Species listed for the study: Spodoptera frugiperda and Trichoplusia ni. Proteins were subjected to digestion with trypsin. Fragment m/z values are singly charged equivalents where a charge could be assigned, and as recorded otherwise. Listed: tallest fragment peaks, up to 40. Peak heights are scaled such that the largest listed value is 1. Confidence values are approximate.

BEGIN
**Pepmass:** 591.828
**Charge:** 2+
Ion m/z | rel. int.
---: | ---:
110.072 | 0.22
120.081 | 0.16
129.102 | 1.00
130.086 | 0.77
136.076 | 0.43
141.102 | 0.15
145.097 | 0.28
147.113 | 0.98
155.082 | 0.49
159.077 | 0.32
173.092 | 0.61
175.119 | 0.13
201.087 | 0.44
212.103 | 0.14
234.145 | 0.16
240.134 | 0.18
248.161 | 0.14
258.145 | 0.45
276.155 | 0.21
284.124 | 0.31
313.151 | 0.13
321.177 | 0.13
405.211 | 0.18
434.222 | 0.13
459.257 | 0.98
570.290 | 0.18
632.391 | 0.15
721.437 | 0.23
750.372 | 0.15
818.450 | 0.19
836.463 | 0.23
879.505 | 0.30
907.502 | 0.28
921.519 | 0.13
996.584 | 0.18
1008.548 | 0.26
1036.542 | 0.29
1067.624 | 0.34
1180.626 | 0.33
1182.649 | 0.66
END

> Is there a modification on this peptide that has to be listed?
The answer is no.

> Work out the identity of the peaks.
  129.102 y1-H2O
  130.086 y1-NH3
  147.113 y1
  159.077 a2
  258.145 y2-H2O
  276.155 y2
  284.124 b3
  434.222 y4
  818.450 b8-H2O
  836.463 b8
  879.505 a9
  907.502 b9
  996.584 y9
  1008.548 a10
  1036.542 b10
  1067.624 y10
  1182.649 p

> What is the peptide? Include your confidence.
  DAPRPLVSAEK | 0.99

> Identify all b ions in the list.
b3, b8, b9 and b10.

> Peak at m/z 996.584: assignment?
The annotation at m/z 996.584 is y9, which stands for the last 9 residues (PRPLVSAEK), charge 1+.